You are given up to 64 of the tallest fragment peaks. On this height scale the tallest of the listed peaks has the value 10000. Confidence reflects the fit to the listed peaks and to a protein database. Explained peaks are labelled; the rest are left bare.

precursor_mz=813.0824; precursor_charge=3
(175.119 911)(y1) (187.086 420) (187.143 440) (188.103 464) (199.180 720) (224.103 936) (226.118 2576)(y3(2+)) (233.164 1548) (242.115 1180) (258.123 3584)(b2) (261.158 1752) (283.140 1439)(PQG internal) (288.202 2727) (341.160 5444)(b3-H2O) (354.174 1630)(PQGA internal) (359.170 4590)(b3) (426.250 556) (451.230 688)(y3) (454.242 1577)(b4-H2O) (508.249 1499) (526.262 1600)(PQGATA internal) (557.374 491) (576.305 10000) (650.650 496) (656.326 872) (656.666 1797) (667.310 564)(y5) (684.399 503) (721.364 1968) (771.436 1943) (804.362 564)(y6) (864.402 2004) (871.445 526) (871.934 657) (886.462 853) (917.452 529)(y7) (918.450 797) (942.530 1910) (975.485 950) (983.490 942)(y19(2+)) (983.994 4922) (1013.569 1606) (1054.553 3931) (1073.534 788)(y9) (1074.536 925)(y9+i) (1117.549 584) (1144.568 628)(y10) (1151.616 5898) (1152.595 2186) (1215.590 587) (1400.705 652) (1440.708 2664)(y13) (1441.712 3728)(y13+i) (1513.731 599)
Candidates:
1) AWTIPQGATAPQAAGVIHTDFER - 99%
Theoretical neutral mass: 2436.2186 Da; Precursor error: +2.8 ppm; Explained intensity: 37%; Bond coverage: 11 of 22; Protein's organism: Amycolatopsis mediterranei; Neutral mass: 2436.225 Da; Residues the ladder does not order: A1-W2, P5-A10, P11-A13, G15-V16, T19-D20, F21-E22
Looks chimeric with: FLTNPPADSPLADIR [z=2] - b2 261.16, y2 288.20, y6 684.40, y7 771.44, y8 886.46, y10 1054.55

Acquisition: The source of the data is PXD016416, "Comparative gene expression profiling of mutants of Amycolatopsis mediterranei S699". The sample comes from Amycolatopsis mediterranei S699. The sample: material: cells. Proteins were subjected to digestion with trypsin. The instrument was Q Exactive.